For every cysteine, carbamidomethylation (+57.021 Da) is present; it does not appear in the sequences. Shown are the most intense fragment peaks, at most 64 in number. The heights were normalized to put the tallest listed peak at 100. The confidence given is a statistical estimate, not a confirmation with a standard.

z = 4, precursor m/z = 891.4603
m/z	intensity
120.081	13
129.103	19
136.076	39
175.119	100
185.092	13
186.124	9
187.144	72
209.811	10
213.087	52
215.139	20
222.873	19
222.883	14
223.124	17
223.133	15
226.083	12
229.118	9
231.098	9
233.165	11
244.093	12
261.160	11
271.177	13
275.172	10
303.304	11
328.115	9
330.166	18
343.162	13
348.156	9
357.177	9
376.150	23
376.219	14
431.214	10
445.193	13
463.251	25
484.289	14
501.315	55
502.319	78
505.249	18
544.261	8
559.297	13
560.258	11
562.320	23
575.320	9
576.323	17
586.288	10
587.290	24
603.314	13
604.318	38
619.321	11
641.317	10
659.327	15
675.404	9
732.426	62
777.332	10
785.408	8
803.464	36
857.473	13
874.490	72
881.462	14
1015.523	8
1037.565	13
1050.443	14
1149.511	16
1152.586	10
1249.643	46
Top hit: TLDTEVVEKPTKEETVVENATPDYAAGLVSTQK
Confidence in the match: very high
Modifications: none
Molecular formula: C154H252N38O58
Precursor mass error: +5.1 ppm
Intensity explained: 49%
Bond coverage: 16 of 32
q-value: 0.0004
Species: Mus musculus
Measured neutral mass: 3561.812 Da
Peaks accounted for: 187.144 [a_2], 732.426 [y_7], 213.087 [internal PD], 1249.643 [y_12], 136.076 [immonium Y], 803.464 [y_8], 463.251 [y_4], 562.320 [y_5], 376.150 [internal PDY], 215.139 [b_2], 129.103 [y_1-H2O], 330.166 [b_3], 223.124 [y_4-H2O++], 659.327 [b_6], 376.219 [y_3], 445.193 [internal DTEV], 185.092 [internal PD-CO], 1037.565 [y_10], 343.162 [internal VEN], 857.473 [y_9-NH3], 244.093 [internal EN], 226.083 [internal EN-H2O], 560.258 [b_5], 275.172 [y_2], 641.317 [b_6-H2O], 431.214 [b_4], 1152.586 [y_11], 231.098 [internal TE], 675.404 [y_6], 229.118 [internal LD], 1015.523 [b_9]

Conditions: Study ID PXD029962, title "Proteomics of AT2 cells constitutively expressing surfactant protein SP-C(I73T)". Taxonomy: Mus musculus. Conditions of this sample: strain: C57BL/6J; material: isolated lung alveolar type 2 cells; genotype: wild type (WT/CreERT). Protease used: trypsin. MS/MS on Q Exactive HF, fragmentation by HCD.